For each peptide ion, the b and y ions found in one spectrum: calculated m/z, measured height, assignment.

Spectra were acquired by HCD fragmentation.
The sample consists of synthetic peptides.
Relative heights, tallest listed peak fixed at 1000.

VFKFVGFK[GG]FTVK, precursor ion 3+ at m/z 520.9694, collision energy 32
147.113 1000 <y1>
246.181 430 <y2>
247.144 330 <b2>
347.229 290 <y3>
375.239 210 <b3>
442.255 160 <y6^2>
494.297 900 <y4>
520.300 280 <y8^2>
522.307 390 <b4>
593.835 150 <y9^2>
621.376 120 <b5>
657.882 850 <y10^2>
678.397 190 <b6>
731.416 700 <y11^2>
736.435 520 <y5>
825.466 110 <b7>
883.504 310 <y6>
940.525 960 <y7>
1039.594 480 <y8>
1186.662 720 <y9>

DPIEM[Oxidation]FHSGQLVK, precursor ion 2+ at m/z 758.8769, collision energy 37
147.113 1000 <y1>
213.087 910 <b2>
246.181 680 <y2>
326.171 460 <b3>
359.265 200 <y3>
455.214 420 <b4>
544.345 260 <y5>
602.249 200 <b5>
631.377 530 <y6>
768.436 460 <y7>
915.505 350 <y8>
1062.540 130 <y9>
1158.488 270 <b10>
1191.583 200 <y10>

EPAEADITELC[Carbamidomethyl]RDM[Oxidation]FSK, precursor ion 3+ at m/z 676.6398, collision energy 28
147.113 30 <y1>
227.103 20 <b2>
234.145 60 <y2>
480.207 80 <y7^2>
528.249 60 <y4>
536.749 40 <y8^2>
601.271 80 <y9^2>
643.276 10 <y5>
651.794 310 <y10^2>
708.336 270 <y11^2>
765.850 660 <y12^2>
799.377 10 <y6>
801.369 1000 <y13^2>
865.890 250 <y14^2>
901.408 350 <y15^2>
959.407 30 <y7>
1072.491 30 <y8>
1302.582 20 <y10>

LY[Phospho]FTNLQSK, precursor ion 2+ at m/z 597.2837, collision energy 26
147.113 70 <y1>
234.145 200 <y2>
357.121 870 <b2>
362.203 130 <y3>
475.287 110 <y4>
504.189 170 <b3>
540.742 20 <y8^2>
589.330 170 <y5>
605.237 80 <b4>
690.378 310 <y6>
719.280 80 <b5>
832.364 90 <b6>
837.446 1000 <y7>
960.423 30 <b7>
1080.476 410 <y8>

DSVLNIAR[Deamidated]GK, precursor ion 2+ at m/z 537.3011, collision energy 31
147.113 30 <y1>
203.066 450 <b2>
204.134 450 <y2>
302.135 700 <b3>
361.219 230 <y3>
386.737 50 <y7^2>
415.219 270 <b4>
432.257 660 <y4>
436.272 20 <y8^2>
529.262 70 <b5>
545.341 360 <y5>
642.346 370 <b6>
659.383 1000 <y6>
772.468 780 <y7>
871.536 80 <y8>

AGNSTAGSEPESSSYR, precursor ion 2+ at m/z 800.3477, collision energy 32
129.066 40 <b2>
175.119 60 <y1>
243.109 130 <b3>
330.141 70 <b4>
338.182 20 <y2>
425.214 50 <y3>
431.188 30 <b5>
502.226 20 <b6>
512.246 50 <y4>
599.278 150 <y5>
728.321 30 <y6>
825.374 1000 <y7>
954.416 200 <y8>
1041.448 240 <y9>
1098.470 890 <y10>
1169.507 640 <y11>
1270.555 240 <y12>
1357.587 100 <y13>

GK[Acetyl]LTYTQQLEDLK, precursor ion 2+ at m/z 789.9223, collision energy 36
147.113 90 <y1>
228.134 1000 <b2>
260.197 190 <y2>
341.218 150 <b3>
375.224 90 <y3>
442.266 20 <b4>
504.266 140 <y4>
617.350 140 <y5>
745.409 90 <y6>
873.468 70 <y7>
974.515 210 <y8>
1137.579 150 <y9>
1238.626 240 <y10>
1351.710 80 <y11>

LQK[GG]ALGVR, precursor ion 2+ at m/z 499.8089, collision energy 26
175.119 160 <y1>
242.150 360 <b2>
274.187 60 <y2>
331.209 170 <y3>
379.238 110 <y6^2>
443.267 250 <y7^2>
444.293 190 <y4>
484.288 240 <b3>
515.330 410 <y5>
668.409 50 <b5>
757.468 1000 <y6>

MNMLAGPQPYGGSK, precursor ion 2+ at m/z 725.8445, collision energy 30
147.113 110 <y1>
234.145 270 <y2>
246.091 970 <b2>
348.188 130 <y4>
377.131 660 <b3>
445.722 20 <y9^2>
490.215 80 <b4>
561.252 50 <b5>
608.304 730 <y6>
833.415 400 <y8>
843.385 20 <b8>
890.437 1000 <y9>
961.474 980 <y10>
1074.558 320 <y11>
1205.598 140 <y12>